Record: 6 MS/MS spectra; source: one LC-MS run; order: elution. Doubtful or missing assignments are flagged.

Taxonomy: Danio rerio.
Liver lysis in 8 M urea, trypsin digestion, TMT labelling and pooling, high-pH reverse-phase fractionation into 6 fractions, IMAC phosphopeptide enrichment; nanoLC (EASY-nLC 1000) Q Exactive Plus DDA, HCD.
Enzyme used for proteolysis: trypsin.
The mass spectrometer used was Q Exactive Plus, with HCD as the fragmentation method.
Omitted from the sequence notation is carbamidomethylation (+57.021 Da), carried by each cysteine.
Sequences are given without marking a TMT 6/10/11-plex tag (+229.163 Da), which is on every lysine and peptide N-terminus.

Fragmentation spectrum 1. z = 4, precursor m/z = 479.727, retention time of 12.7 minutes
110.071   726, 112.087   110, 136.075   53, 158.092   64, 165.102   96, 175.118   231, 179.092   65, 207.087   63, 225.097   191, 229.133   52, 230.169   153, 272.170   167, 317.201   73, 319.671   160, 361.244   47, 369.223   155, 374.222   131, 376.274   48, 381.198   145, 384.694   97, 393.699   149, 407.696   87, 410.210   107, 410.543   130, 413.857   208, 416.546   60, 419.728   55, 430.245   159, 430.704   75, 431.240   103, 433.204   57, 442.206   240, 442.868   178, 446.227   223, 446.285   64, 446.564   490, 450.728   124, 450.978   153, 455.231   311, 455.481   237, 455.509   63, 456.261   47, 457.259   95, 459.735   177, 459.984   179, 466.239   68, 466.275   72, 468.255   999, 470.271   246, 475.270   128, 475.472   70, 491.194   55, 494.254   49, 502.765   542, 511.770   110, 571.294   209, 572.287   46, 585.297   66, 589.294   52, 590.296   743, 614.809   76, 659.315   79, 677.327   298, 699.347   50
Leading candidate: SGTDSHS(+79.97)PPRDTPPR (0.99)
PTMs: phosphorylation on S7
Species: Danio rerio
Explained peaks: 110.071: imm. H, 112.087: imm. R-NH3, 158.092: y1-NH3, 175.118: y1, 207.087: SH-H2O internal, 225.097: SH internal, 230.169: intact tag, 272.170: y2, 317.201: b1, 369.223: y3, 374.222: b2, 407.696: b6^2, 413.857: y10^3, 419.728: y7^2, 442.206: b7-H3PO4^2, 442.868: y11^3, 455.231: p-H3PO4^4, 455.481: p-H3PO4^4 13C, 457.259: b3-H2O, 466.239: PPRD internal, 468.255: y8^2, 470.271: y4, 475.270: b3, 475.472: p-NH3^4, 491.194: b7^2, 502.765: y9-H3PO4^2, 571.294: y10-H3PO4^2, 572.287: b4-H2O, 585.297: y5, 590.296: b4, 614.809: y11-H3PO4^2, 659.315: b5-H2O, 677.327: b5

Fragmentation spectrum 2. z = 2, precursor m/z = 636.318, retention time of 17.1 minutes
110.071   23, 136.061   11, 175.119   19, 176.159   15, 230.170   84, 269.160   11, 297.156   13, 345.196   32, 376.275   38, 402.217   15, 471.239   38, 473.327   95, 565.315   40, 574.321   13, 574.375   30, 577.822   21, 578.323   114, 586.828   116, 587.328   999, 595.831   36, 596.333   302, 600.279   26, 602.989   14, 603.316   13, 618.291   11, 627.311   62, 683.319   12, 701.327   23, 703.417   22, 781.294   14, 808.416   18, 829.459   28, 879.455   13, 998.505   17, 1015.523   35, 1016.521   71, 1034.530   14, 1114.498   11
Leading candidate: DGS(+79.97)ETPK (0.98)
PTMs: phosphorylation on S3
Species: Danio rerio
Explained peaks: 230.170: intact tag, 345.196: b1, 376.275: y1, 402.217: b2, 471.239: b3-H3PO4, 473.327: y2, 574.375: y3, 587.328: p-H3PO4^2, 600.279: b4-H3PO4, 627.311: p-H2O^2, 701.327: b5-H3PO4, 703.417: y4, 781.294: b5-H2O, 829.459: y6-H3PO4

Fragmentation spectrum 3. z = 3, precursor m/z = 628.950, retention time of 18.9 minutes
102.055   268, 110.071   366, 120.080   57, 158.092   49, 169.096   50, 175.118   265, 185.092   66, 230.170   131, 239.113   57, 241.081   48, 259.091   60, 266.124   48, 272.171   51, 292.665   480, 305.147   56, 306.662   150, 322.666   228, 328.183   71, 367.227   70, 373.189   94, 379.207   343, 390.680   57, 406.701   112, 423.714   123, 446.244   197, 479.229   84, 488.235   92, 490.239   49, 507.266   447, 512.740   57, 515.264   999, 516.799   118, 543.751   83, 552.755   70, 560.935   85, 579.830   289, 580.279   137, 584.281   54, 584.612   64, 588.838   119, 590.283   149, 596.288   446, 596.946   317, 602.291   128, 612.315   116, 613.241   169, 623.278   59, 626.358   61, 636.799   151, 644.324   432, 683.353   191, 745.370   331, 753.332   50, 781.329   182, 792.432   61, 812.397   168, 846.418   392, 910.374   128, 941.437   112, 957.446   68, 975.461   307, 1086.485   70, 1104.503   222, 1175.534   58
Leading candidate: TDS(+79.97)PAEETTHQGFR (0.98)
PTMs: phosphorylation on S3
Species: Danio rerio
Explained peaks: 102.055: imm. E, 110.071: imm. H, 120.080: imm. F, 158.092: y1-NH3, 169.096: PA internal, 175.118: y1, 230.170: intact tag, 239.113: TH internal, 241.081: EE-H2O internal, 259.091: EE internal, 266.124: HQ internal, 322.666: y5^2, 373.189: y6^2, 379.207: y3, 423.714: y7^2, 446.244: b2, 479.229: y8-H2O^2, 488.235: y8^2, 490.239: y4-NH3, 507.266: y4, 515.264: b3-H3PO4, 543.751: y9-H2O^2, 552.755: y9^2, 596.288: p-H3PO4^3, 612.315: b4-H3PO4, 613.241: b3, 623.278: p-NH3^3, 636.799: y11^2, 644.324: y5, 683.353: b5-H3PO4, 745.370: y6, 753.332: a5, 781.329: b5, 812.397: b6-H3PO4, 846.418: y7, 910.374: b6, 941.437: b7-H3PO4, 957.446: y8-H2O, 975.461: y8, 1086.485: y9-H2O, 1104.503: y9, 1175.534: y10

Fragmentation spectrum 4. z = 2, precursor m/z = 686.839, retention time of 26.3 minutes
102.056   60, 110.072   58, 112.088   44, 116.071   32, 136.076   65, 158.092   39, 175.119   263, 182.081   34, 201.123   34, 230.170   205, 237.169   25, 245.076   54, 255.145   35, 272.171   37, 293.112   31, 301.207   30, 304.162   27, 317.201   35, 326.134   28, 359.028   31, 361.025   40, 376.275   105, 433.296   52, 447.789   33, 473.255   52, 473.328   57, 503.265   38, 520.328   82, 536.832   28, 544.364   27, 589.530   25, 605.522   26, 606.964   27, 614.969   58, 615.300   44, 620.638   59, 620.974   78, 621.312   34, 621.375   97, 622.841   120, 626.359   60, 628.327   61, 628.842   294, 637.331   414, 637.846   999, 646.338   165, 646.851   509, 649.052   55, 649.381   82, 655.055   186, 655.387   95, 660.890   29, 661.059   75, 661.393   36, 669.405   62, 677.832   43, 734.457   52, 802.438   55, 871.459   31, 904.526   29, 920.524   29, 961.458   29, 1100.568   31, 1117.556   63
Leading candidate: SSS(+79.97)TGNLLER (0.65); or SS(+79.97)STGNLLER (0.30)
Explained peaks under the best match: 102.056: imm. E, 112.088: imm. R-NH3, 158.092: y1-NH3, 175.119: y1, 230.170: intact tag, 304.162: y2, 317.201: b1, 473.255: b3-H3PO4, 626.359: y5-H2O, 637.846: p-H3PO4^2, 677.832: p-H2O^2, 802.438: y7, 871.459: y8-H3PO4, 1100.568: b9-H3PO4

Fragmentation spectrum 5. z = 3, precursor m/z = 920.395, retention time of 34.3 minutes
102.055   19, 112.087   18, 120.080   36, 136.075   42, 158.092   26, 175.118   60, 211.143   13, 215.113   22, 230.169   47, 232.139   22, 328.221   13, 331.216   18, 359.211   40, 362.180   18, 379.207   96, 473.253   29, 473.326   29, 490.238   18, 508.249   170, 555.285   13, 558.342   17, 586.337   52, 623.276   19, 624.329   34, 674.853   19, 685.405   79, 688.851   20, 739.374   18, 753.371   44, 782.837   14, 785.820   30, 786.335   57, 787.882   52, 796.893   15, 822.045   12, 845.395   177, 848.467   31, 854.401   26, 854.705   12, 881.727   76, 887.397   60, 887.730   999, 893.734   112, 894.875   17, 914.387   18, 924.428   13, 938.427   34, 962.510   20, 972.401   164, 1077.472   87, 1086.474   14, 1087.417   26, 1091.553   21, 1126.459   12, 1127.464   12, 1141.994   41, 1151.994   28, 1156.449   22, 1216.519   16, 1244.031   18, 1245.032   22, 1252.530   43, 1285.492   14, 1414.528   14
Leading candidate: ENLVYNEREES(+79.97)DGEYDEFGR (0.99)
PTMs: phosphorylation on S11
Species: Danio rerio
Explained peaks: 102.055: imm. E, 112.087: imm. R-NH3, 120.080: imm. F, 136.075: imm. Y, 158.092: y1-NH3, 175.118: y1, 215.113: y2-NH3, 230.169: intact tag, 232.139: y2, 331.216: a1, 359.211: b1, 362.180: y3-NH3, 379.207: y3, 473.253: b2, 490.238: y4-H2O, 508.249: y4, 558.342: a3, 586.337: b3, 623.276: y5, 624.329: b8^2, 685.405: b4, 688.851: b9^2, 753.371: b10^2, 785.820: y13-H3PO4^2, 786.335: y6, 787.882: b11-H3PO4^2, 845.395: b12-H3PO4^2, 848.467: b5, 887.730: p-H3PO4^3, 914.387: p-H2O^3, 938.427: b14-H3PO4^2, 962.510: b6, 972.401: y8, 1077.472: b16-H3PO4^2, 1087.417: y9, 1091.553: b7, 1126.459: b16^2, 1141.994: b17-H3PO4^2, 1151.994: y19-H3PO4^2, 1156.449: y10-H3PO4, 1244.031: b19-H3PO4^2, 1285.492: y11-H3PO4, 1414.528: y12-H3PO4

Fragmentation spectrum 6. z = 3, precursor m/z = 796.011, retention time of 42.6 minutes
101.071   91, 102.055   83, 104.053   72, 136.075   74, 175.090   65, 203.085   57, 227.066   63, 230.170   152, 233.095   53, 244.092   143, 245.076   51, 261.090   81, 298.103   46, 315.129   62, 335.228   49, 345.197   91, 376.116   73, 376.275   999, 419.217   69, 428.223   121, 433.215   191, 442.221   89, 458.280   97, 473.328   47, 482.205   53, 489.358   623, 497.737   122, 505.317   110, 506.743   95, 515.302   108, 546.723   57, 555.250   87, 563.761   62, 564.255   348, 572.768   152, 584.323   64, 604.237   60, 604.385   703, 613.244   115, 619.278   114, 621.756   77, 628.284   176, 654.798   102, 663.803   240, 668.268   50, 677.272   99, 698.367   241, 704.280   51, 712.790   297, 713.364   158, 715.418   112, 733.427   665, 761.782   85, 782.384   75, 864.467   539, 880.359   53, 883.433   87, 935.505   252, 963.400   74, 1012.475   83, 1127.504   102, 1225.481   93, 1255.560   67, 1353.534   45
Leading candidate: DIGS(+79.97)ES(+79.97)TEDQAMEDIK (0.85); or DIGS(+79.97)EST(+79.97)EDQAMEDIK (0.15)
PTMs: phosphorylation on S4 and phosphorylation on S6
Species: Bos taurus
Explained peaks under the best match: 101.071: imm. Q, 102.055: imm. E, 104.053: imm. M, 175.090: AM-CO internal, 203.085: AM internal, 227.066: ED-H2O internal, 230.170: intact tag, 233.095: ME-CO internal, 244.092: DQ internal, 245.076: ED internal, 261.090: ME internal, 315.129: DQA internal, 345.197: b1, 376.116: MED internal, 376.275: y1, 458.280: b2, 489.358: y2, 515.302: b3, 584.323: b4-H3PO4, 604.385: y3, 713.364: b5-H3PO4, 715.418: y4-H2O, 733.427: y4, 864.467: y5, 880.359: b6-H3PO4, 935.505: y6, 1225.481: b9-H3PO4, 1353.534: b10-H3PO4